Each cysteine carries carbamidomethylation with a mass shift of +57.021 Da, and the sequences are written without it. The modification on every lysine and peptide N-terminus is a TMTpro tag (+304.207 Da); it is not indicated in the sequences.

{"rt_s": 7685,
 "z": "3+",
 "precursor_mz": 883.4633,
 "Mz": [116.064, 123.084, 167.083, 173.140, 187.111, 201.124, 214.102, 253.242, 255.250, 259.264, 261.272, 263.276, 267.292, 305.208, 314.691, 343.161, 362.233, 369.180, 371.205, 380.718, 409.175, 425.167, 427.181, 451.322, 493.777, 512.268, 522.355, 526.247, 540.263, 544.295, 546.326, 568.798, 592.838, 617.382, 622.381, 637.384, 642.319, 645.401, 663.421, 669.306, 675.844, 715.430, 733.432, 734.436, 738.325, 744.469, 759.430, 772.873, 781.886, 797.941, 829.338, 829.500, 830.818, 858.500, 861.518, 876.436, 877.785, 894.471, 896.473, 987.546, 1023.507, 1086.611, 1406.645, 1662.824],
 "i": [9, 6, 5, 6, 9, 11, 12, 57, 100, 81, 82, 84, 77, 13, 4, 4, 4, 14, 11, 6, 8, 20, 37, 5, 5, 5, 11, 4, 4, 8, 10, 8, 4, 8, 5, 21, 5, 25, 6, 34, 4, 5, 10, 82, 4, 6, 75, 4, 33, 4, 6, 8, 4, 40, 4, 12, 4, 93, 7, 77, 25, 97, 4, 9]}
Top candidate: GPSVNVEVPDVDLECPDAK
Match probability: 99%
Monoisotopic mass: 2647.3660 Da
Precursor mass error: +0.8 ppm
Matched intensity: 49%
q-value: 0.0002
From protein: Neuroblast differentiation-associated protein AHNAK isoform X20 (Ahnak, A0A9J7GVT0)
Protein positions: 2010-2028
Observed mass: 2647.368 Da
Fragment annotation:
343.16  NVE internal
362.23  b1
427.18  PDVD internal
451.32  y1
512.27  y6 2+
522.36  y2
540.26  PDVDL internal
546.33  b3
568.80  y7 2+
637.38  y3
645.40  b4
669.31  PDVDLE internal
675.84  y9 2+
734.44  y4
759.43  b5
772.87  y11-H2O 2+
781.89  y11 2+
858.50  b6
877.79  parent-NH3 3+
894.47  y5
987.55  b7
1023.51  y6
1086.61  b8

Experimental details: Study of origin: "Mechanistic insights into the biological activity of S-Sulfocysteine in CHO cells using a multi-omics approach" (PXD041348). The sample is from Cricetulus griseus. The proteins were cleaved with trypsin. The mass spectrometer was timsTOF Pro.